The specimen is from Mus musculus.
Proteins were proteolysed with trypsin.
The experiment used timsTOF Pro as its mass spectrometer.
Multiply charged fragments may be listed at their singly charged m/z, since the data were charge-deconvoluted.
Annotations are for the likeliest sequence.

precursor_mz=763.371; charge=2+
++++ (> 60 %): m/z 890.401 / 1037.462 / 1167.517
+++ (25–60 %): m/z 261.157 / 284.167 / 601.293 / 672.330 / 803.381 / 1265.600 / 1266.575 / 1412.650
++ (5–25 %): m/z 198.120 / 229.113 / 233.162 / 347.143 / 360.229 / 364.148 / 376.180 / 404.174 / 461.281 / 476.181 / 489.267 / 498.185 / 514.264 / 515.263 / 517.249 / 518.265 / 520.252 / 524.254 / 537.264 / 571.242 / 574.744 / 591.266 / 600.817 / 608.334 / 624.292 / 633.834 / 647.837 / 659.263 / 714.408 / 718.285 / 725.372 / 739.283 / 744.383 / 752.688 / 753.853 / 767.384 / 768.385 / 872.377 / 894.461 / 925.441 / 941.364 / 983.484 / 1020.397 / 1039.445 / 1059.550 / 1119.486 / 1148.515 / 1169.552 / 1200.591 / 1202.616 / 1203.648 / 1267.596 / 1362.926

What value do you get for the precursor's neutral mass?
1524.727 Da, from (m/z − 1.00728) × 2.

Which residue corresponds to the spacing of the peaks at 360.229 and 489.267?
A residue mass of 129.043, that of glutamate (E), matches the observed gap of 129.038.

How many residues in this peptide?
Its length is 13 residues.

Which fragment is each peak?
233.162 [a2+] | 261.157 [b2+] | 284.167 [y2+] | 360.229 [b3+] | 364.148 [int(EFS)] | 489.267 [b4+] | 514.264 [y4+] | 574.744 [y10-H2O++] | 601.293 [y5+] | 624.292 [y11-H2O++] | 672.330 [y6+] | 803.381 [y7+] | 872.377 [y8-H2O+] | 890.401 [y8+] | 925.441 [b8+] | 1037.462 [y9+] | 1148.515 [y10-H2O+] | 1265.600 [y11+] | 1412.650 [y12+]

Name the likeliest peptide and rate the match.
IFVEFSMASETHK [0.99]

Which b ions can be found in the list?
b2, b3, b4 and b8.

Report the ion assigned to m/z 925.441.
That's b8+ at m/z 925.441, in other words the first 8 residues (IFVEFSMA), charge 1+.